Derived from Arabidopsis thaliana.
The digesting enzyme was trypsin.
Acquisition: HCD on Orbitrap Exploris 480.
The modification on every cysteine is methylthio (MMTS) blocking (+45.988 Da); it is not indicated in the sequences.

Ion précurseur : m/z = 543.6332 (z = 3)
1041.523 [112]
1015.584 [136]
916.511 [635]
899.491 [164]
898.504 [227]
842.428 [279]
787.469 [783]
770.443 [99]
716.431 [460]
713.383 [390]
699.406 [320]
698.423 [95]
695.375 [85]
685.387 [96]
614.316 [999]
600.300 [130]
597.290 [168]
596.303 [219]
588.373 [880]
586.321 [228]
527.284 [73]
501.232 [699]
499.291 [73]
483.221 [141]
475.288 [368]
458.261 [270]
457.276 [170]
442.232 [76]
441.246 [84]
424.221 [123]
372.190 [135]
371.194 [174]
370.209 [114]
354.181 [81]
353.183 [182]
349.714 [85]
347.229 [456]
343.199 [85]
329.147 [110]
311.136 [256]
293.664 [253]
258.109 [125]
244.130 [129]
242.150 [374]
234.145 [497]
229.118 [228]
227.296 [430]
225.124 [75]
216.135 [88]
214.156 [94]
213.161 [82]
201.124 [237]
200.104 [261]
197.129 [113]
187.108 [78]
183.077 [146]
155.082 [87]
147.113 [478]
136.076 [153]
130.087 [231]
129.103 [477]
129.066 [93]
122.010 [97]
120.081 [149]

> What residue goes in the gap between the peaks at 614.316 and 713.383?
Here the gap is 99.067, a match for valine (V) with its residue mass of 99.068.

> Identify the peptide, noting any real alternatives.
1. DKQEIVEAQLQLSK (prob. 99%)

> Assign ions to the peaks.
| m/z | ion |
|---|---|
| 129.103 | y(1)-H2O |
| 130.087 | y(1)-NH3 |
| 147.113 | y(1) |
| 200.104 | internal AQ |
| 201.124 | internal LS |
| 213.161 | internal IV |
| 214.156 | internal QL-CO |
| 216.135 | a(2) |
| 229.118 | internal VE |
| 234.145 | y(2) |
| 242.150 | internal QL |
| 244.130 | b(2) |
| 258.109 | internal QE |
| 311.136 | internal EAQ-H2O |
| 329.147 | internal EAQ |
| 347.229 | y(3) |
| 349.714 | y(6)-H2O++ |
| 353.183 | internal QEI-H2O |
| 354.181 | b(3)-H2O |
| 370.209 | internal QLQ |
| 371.194 | internal QEI |
| 372.190 | b(3) |
| 441.246 | internal AQLQ |
| 442.232 | internal EAQL |
| 457.276 | y(4)-H2O |
| 458.261 | y(4)-NH3 |
| 475.288 | y(4) |
| 483.221 | b(4)-H2O |
| 499.291 | y(9)-H2O++ |
| 501.232 | b(4) |
| 586.321 | a(5) |
| 588.373 | y(5) |
| 596.303 | b(5)-H2O |
| 597.290 | b(5)-NH3 |
| 614.316 | b(5) |
| 685.387 | a(6) |
| 695.375 | b(6)-H2O |
| 698.423 | y(6)-H2O |
| 699.406 | y(6)-NH3 |
| 713.383 | b(6) |
| 716.431 | y(6) |
| 770.443 | y(7)-NH3 |
| 787.469 | y(7) |
| 842.428 | b(7) |
| 898.504 | y(8)-H2O |
| 899.491 | y(8)-NH3 |
| 916.511 | y(8) |
| 1015.584 | y(9) |
| 1041.523 | b(9) |

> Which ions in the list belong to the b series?
b2, b3, b4, b5, b6, b7 and b9.

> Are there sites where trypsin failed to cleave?
No cut occurred after K2, so the count is 1.

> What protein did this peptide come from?
AT5G14540 protein (At5g14540, B9DHK3), residues 203 to 216 (shared; other genes: 2).

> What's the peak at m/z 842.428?
For m/z 842.428, the assignment is b(7): the first 7 residues (DKQEIVE), charge 1+.